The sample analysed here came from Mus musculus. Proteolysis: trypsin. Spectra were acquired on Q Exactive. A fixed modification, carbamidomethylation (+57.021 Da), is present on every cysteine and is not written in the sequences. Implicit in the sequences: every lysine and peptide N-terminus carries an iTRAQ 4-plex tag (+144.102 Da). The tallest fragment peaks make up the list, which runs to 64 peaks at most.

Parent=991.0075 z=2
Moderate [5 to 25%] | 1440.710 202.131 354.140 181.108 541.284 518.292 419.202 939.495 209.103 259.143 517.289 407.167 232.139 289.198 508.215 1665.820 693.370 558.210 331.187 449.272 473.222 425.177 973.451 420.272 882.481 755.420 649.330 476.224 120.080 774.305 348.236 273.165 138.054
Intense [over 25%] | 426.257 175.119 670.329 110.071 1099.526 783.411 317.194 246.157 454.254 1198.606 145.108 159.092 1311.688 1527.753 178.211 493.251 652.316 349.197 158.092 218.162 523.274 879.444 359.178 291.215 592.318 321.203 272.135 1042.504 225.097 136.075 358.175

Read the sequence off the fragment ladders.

A precursor at m/z 991.0075 with charge 2+ means a neutral mass of 1980.000 Da.

Beginning at water plus a proton (19.018), read the y ions from the C-terminus:
y1 175.119: +156.101 = R
y2 232.139: +57.020 = G
y? 493.251: +261.112 = a gap, perhaps F + N
y? 592.318: +99.067 = V
y? 693.370: +101.052 = T
y? 879.444: +186.074 = W
y? 1042.504: +163.060 = Y
y? 1099.526: +57.022 = G
y? 1198.606: +99.080 = V
y? 1311.688: +113.082 = L/I
y? 1527.753: +216.065 = a gap, perhaps D + T, or E + S
Beyond the last y ion, up to the whole peptide (MH+): 453.25 = residues left unassigned

b series (read from the N-terminus; start 1.007, a proton):
b1 246.157: +245.150 = T with the terminal +144.10
b2 317.194: +71.037 = A
b3 454.254: +137.060 = H
b4 541.284: +87.030 = S
b5 670.329: +129.045 = E
b6 783.411: +113.082 = L/I
b7 882.481: +99.070 = V
b8 939.495: +57.014 = G

Sequence with mass gaps: TAHSELVGYWTV<gap 261.112>GR. Mass does not tell L from I, so L stands for either.

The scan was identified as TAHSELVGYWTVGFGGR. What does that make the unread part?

GFG weighs 261.111, for the gap of 261.112.
The whole peptide comes to 1979.998 Da, against 1980.000 measured.

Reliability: secure
Peak labels: [(110.071, "imm(H)"), (120.080, "imm(F)"), (136.075, "imm(Y)"), (145.108, "cleaved tag"), (158.092, "y1-NH3"), (159.092, "imm(W)"), (175.119, "y1"), (181.108, "internal-AH-CO"), (209.103, "internal-AH"), (218.162, "a1"), (225.097, "internal-HS"), (232.139, "y2"), (246.157, "b1"), (272.135, "y3-NH3"), (289.198, "a2"), (317.194, "b2"), (354.140, "internal-HSE"), (419.202, "y4-NH3"), (425.177, "internal-AHSE"), (426.257, "a3"), (454.254, "b3"), (476.224, "y5-NH3"), (493.251, "y5"), (508.215, "internal-GYWT"), (523.274, "b4-H2O"), (541.284, "b4"), (592.318, "y6"), (652.316, "b5-H2O"), (670.329, "b5"), (693.370, "y7"), (755.420, "a6"), (783.411, "b6"), (879.444, "y8"), (882.481, "b7"), (939.495, "b8"), (1042.504, "y9"), (1099.526, "y10"), (1198.606, "y11"), (1311.688, "y12"), (1440.710, "y13"), (1527.753, "y14")]